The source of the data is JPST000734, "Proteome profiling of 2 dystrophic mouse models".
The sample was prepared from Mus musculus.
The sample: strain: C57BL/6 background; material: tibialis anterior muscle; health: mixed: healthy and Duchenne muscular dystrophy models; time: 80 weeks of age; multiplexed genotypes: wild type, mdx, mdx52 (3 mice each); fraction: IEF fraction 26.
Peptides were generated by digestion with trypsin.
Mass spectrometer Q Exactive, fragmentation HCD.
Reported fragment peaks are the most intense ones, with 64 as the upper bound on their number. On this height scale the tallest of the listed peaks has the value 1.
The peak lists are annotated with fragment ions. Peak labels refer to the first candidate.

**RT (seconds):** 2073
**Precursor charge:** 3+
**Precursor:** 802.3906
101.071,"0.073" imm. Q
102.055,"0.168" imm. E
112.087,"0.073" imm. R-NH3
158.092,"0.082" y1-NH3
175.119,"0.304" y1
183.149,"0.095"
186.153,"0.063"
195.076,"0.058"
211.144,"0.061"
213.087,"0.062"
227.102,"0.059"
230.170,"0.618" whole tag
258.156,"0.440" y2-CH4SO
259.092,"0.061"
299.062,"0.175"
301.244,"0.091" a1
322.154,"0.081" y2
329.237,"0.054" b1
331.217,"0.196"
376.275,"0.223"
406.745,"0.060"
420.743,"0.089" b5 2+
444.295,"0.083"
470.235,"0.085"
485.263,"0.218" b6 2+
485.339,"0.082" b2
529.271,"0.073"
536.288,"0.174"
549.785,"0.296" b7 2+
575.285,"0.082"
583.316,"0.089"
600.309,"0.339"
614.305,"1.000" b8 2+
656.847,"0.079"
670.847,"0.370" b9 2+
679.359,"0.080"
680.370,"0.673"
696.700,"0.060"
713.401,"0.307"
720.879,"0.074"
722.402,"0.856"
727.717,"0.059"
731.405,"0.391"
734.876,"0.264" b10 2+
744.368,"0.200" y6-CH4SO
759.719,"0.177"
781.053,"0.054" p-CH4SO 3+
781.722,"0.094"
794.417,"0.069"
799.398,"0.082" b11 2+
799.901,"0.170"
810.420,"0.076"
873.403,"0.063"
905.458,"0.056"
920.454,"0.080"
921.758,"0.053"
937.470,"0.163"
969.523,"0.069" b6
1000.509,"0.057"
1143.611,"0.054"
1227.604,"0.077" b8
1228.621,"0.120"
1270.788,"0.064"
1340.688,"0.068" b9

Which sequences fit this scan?
(tmt)-VRPEEEEELQEPLM(ox)EM(ox)R
Assignment confidence: 0.99

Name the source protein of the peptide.
GPI ethanolamine phosphate transferase 3, catalytic subunit (Pigo, Q562G0), residues 993 to 1009.